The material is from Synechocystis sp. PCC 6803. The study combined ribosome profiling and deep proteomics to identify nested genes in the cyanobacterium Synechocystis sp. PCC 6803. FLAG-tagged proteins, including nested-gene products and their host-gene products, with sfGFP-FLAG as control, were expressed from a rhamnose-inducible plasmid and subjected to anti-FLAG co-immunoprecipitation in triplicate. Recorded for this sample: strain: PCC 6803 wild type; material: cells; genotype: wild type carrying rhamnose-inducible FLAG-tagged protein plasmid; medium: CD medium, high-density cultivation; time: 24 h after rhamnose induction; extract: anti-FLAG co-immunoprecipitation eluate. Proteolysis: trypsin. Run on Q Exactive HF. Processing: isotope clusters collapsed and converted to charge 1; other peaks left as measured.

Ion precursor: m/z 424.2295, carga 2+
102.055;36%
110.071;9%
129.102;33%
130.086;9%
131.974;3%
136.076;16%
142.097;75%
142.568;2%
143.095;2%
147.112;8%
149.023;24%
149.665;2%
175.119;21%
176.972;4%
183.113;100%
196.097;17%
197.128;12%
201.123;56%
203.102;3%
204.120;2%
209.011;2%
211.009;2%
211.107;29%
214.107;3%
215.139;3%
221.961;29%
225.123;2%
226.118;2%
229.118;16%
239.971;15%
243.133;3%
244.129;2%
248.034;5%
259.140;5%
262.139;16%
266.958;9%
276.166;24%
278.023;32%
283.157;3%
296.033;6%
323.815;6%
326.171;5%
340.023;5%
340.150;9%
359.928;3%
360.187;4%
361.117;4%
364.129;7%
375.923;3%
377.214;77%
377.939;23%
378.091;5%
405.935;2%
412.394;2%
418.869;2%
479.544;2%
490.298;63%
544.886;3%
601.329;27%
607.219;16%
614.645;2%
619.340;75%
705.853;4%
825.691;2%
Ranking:
1. EVELTTR | very high, 99%
Modifications: none | Molecular formula: C35H62N10O14 | Calculated mass: 846.4447 Da | Mass error: -0.3 ppm | Bonds covered: 5 of 6 | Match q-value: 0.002 | Source protein: Flotillin family inner membrane protein sll1021 (sll1021, P72929) | Observed mass: 846.444 Da | Residues whose order the peaks leave open: E1-V2
Peaks accounted for:
y3	377.214
y5	619.340
y4	490.298
a2	201.123
a1	102.055
b2-H2O	211.107
y5-H2O	601.329
y2	276.166
y1	175.119
b2	229.118
int. LT-H2O	197.128
b3-H2O	340.150
y2-NH3	259.140
y3-NH3	360.187
int. TT	203.102
int. EL	243.133
int. LT	215.139
int. EL-H2O	225.123